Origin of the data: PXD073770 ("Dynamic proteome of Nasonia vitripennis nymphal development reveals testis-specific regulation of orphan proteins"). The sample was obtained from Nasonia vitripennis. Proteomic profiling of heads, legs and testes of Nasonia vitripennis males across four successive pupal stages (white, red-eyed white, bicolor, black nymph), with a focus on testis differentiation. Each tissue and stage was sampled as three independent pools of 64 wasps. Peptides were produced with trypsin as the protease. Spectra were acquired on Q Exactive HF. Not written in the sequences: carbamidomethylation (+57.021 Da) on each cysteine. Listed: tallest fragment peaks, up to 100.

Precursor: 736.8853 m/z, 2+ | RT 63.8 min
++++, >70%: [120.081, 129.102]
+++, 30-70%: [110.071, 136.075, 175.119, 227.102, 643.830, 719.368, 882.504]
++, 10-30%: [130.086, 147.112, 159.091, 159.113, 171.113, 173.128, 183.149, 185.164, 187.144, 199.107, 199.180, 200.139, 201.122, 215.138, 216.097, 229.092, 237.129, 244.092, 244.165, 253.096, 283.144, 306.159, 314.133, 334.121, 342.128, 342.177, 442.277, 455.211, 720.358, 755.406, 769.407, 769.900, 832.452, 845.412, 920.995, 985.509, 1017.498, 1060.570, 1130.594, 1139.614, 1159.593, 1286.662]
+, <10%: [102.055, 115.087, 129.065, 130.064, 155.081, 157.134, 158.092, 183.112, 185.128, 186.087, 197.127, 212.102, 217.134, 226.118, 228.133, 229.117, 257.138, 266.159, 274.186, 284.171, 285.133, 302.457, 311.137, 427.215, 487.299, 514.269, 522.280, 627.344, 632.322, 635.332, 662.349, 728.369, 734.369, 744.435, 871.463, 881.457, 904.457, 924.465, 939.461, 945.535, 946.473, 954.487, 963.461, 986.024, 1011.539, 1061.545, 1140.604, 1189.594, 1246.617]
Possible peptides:
#1 SVPEDLLSQESIR, 0.99
Error: +2.9 ppm
Matched intensity: 16%
Bonds covered: 7 of 12
Source protein: Pre-mRNA-processing factor 19 (A0A7M7Q106)
Location: 192-204
Residues whose order the peaks leave open: S1-V2, S8-I12
Assignments: 102.06 (Imm-E) | 158.09 (y1-NH3) | 159.11 (a2) | 175.12 (y1) | 643.83 (y11++) | 719.37 (y6) | 728.37 (precursor-NH3++) | 832.45 (y7) | 945.54 (y8) | 1060.57 (y9) | 1189.59 (y10) | 1286.66 (y11)